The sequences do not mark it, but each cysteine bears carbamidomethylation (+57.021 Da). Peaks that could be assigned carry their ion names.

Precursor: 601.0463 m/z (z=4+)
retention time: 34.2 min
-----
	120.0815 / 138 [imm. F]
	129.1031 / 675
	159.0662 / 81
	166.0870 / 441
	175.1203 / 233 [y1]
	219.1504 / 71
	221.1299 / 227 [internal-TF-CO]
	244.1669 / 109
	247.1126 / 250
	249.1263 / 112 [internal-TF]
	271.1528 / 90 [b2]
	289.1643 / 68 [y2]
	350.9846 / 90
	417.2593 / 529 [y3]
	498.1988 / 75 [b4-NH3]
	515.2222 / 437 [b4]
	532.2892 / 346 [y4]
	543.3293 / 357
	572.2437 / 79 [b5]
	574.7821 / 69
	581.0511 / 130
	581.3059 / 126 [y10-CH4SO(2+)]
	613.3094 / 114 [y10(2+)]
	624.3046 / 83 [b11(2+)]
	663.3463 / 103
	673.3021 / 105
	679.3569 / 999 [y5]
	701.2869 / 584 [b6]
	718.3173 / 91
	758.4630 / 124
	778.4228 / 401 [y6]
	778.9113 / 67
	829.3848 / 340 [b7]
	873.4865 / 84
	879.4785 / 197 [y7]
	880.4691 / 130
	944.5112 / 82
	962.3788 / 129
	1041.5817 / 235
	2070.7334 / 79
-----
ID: NREDGEKTFVAQM(ox)TVFDKNR
ID confidence: very high, 99%
Chemical formula: C101H161N31O35S
Mass error: +2.9 ppm
Share of listed intensity explained: 60%
Protein's organism: Homo sapiens
Neutral mass: 2400.156 Da
Order not fixed by the main ion series: N1-R2, E3-D4, T8-V10, Q12-M13

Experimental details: The specimen is from Homo sapiens. Enzymatic digestion was performed using trypsin. For these spectra the fragmentation method was HCD.